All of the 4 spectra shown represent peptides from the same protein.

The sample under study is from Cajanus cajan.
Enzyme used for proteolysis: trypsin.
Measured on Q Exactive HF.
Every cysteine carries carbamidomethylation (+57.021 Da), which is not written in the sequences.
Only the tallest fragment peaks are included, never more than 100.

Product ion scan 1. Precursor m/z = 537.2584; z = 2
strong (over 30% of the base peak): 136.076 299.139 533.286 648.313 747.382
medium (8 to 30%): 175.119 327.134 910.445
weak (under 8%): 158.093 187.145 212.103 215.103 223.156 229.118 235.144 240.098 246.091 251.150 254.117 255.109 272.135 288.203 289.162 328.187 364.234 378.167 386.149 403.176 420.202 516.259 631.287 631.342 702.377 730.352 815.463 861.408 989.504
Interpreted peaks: y1 +R at 175.119; y2 +N at 289.162; y3 +M at 420.202; y4 +L at 533.286; y5 +D at 648.313; y6 +V at 747.382; y7 +Y at 910.445; b2 +YY at 327.134; y1-NH3 at 158.093; y2-NH3 at 272.135; y3-NH3 at 403.176; y4-NH3 at 516.259; y5-NH3 at 631.287; y6-NH3 at 730.352; a2 at 299.139; int. VD at 215.103; int. DL at 229.118; int. MN at 246.091; int. VDL at 328.187; int. YVD at 378.167; immonium Y at 136.076
Likeliest peptide: YYVDLMNR
Reliability: 99%

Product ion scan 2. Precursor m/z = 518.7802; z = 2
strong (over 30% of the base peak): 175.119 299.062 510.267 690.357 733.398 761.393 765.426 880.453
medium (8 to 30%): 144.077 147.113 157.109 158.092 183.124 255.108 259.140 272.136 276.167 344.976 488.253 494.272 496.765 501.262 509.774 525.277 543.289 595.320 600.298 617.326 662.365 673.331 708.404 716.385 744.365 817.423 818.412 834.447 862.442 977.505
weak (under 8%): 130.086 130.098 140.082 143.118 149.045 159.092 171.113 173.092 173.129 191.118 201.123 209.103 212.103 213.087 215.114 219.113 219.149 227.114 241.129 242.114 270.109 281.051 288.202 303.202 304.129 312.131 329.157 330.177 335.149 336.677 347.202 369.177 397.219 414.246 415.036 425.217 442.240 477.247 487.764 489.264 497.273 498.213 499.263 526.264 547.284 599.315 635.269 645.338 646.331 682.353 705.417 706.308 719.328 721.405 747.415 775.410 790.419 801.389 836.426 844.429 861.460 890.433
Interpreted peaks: y1 +R at 175.119; y2 +T at 276.167; y3 +A at 347.202; y4 +F at 494.272; y5 +T at 595.320; y6 +L at 708.404; y7 +G at 765.426; y8 +D at 880.453; b2 +RD at 272.136; b3 +G at 329.157; b4 +L at 442.240; b5 +T at 543.289; b6 +F at 690.357; b7 +A at 761.393; b8 +T at 862.442; y1-H2O at 157.109; y1-NH3 at 158.092; y2-NH3 at 259.140; y3-NH3 at 330.177; y4-NH3 at 477.247; y7-H2O at 747.415; b2-NH3 at 255.108; b3-NH3 at 312.131; b4-NH3 at 425.217; b5-H2O at 525.277; b5-NH3 at 526.264; b6-NH3 at 673.331; b6-H2O^2+ at 336.677; b7-NH3 at 744.365; b8-H2O at 844.429; a4 at 414.246; a6 at 662.365; a7 at 733.398; a8 at 834.447; parent-H2O^2+ at 509.774; parent-NH3^2+ at 510.267; int. GL-CO at 143.118; int. GL at 171.113; int. AT at 173.092; int. FA-CO at 191.118; int. FA at 219.113
Likeliest peptide: RDGLTFATR
Reliability: 99%

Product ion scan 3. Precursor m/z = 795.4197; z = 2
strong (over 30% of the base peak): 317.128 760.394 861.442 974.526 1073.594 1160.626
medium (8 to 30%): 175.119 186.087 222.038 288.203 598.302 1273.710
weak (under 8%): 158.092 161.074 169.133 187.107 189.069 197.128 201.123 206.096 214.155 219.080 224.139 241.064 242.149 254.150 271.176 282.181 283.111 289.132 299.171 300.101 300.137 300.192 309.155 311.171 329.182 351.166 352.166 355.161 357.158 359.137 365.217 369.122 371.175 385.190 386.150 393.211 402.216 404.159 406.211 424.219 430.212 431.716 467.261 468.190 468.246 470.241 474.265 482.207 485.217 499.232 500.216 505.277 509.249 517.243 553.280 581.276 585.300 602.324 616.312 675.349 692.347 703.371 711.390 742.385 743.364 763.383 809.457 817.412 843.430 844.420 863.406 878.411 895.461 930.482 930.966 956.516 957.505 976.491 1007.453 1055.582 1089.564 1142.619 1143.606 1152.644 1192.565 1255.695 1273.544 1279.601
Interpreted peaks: y1 +R at 175.119; y2 +I at 288.203; y4 +GE at 474.265; y5 +Q at 602.324; y6 +T at 703.371; y7 +G at 760.394; y8 +T at 861.442; y9 +L at 974.526; y10 +V at 1073.594; y11 +S at 1160.626; y12 +L at 1273.710; b2 +MG at 189.069; b3 +Q at 317.128; b4 +L at 430.212; b5 +S at 517.243; b6 +V at 616.312; y1-NH3 at 158.092; y2-NH3 at 271.176; y5-NH3 at 585.300; y7-H2O at 742.385; y7-NH3 at 743.364; y8-H2O at 843.430; y8-NH3 at 844.420; y9-H2O at 956.516; y9-NH3 at 957.505; y10-H2O at 1055.582; y11-H2O at 1142.619; y11-NH3 at 1143.606; y12-H2O at 1255.695; b3-NH3 at 300.101; b5-H2O at 499.232; b5-NH3 at 500.216; b6-H2O at 598.302; b7-H2O at 711.390; a2 at 161.074; a3 at 289.132; a4 at 402.216; int. GQ at 186.087; int. SV at 187.107; int. LS at 201.123; int. QL-CO at 214.155; int. QL at 242.149; int. LSV-H2O at 282.181; int. GQL at 299.171; int. LSV at 300.192; int. QLS-H2O at 311.171; int. QLS at 329.182
Likeliest peptide: MGQLSVLTGTQGEIR
Reliability: 99%

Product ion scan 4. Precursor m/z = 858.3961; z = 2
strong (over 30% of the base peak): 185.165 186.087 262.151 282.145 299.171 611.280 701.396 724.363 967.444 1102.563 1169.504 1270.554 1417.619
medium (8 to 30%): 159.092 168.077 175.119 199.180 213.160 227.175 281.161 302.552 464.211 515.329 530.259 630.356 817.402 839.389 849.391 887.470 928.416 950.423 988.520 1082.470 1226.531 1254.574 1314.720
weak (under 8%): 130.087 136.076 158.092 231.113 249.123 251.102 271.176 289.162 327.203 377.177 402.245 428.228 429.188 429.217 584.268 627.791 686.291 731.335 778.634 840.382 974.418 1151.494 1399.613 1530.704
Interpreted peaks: y1 +R at 175.119; y2 +S at 262.151; y3 +D at 377.177; y4 +S at 464.211; y5 +F at 611.280; y6 +L at 724.363; y7 +D at 839.389; y8 +Q at 967.444; y9 +D at 1082.470; y10 +S at 1169.504; y11 +T at 1270.554; y12 +F at 1417.619; y13 +L at 1530.704; b2 +QG at 186.087; b3 +L at 299.171; y8-NH3 at 950.423; y10-H2O at 1151.494; y12-H2O at 1399.613; b2-H2O at 168.077; b3-H2O at 281.161; b3-NH3 at 282.145; b4-H2O at 428.228; b4-NH3 at 429.217; b5-NH3 at 530.259; b7-H2O at 731.335; b9-H2O at 974.418; a2 at 158.092; a3 at 271.176; parent-H2O^2+ at 849.391; int. FT-H2O at 231.113; int. FT at 249.123
Likeliest peptide: QGLFTSDQDLFSDSR
Reliability: 99%

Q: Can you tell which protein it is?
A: peroxidase (KK1_027650, A0A151S722).

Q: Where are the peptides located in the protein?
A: QGLFTSDQDLFSDSR (267-281), RDGLTFATR (455-463), YYVDLMNR (558-565), MGQLSVLTGTQGEIR (606-620).

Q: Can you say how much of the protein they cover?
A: Coverage by residue: 47 of 648 (7%).